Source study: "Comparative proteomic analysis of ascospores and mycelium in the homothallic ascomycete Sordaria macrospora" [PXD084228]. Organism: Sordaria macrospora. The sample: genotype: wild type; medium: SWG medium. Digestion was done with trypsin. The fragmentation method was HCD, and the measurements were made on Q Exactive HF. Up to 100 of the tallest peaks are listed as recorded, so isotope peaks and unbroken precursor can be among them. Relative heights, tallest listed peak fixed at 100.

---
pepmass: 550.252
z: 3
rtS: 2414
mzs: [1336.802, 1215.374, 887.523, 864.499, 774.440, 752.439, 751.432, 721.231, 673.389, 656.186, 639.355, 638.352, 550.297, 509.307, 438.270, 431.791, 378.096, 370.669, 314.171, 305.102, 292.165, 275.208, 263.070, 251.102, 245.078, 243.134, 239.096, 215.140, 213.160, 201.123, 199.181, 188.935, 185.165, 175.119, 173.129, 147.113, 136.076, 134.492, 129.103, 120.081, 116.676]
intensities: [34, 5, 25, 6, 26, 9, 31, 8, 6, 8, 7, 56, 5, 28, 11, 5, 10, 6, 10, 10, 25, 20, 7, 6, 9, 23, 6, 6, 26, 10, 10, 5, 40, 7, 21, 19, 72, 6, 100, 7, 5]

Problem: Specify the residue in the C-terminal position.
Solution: That is lysine (K).

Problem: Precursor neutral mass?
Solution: It comes to 1647.734 Da, via (m/z − 1.00728) × 3.

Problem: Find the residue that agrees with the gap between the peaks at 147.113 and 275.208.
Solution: The peaks are 128.095 apart, matching lysine (K) with residue mass 128.095.

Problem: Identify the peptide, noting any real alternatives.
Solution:
* M[Oxidation]DDYDELIEAYKK 0.99

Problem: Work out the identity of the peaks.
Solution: 147.113 y1; 275.208 y2; 438.270 y3; 509.307 y4; 638.352 y5; 751.432 y6; 263.070 b2; 378.096 b3; 656.186 b5; 129.103 y1-H2O; 721.231 b6-CH4SO; 314.171 int. IEA; 136.076 immonium Y; 639.355 y5 iso1; 752.439 y6 iso1

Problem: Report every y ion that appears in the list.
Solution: y1, y2, y3, y4, y5 and y6.

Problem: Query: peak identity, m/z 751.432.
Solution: m/z 751.432 is assigned as y6, that is, the last 6 residues (IEAYKK), charge 1+.

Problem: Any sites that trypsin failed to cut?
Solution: Yes, 1: after K12.

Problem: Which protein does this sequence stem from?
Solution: asparagine--tRNA ligase (SMACR_02218, A0A8S8ZUV0), residues 511 to 523.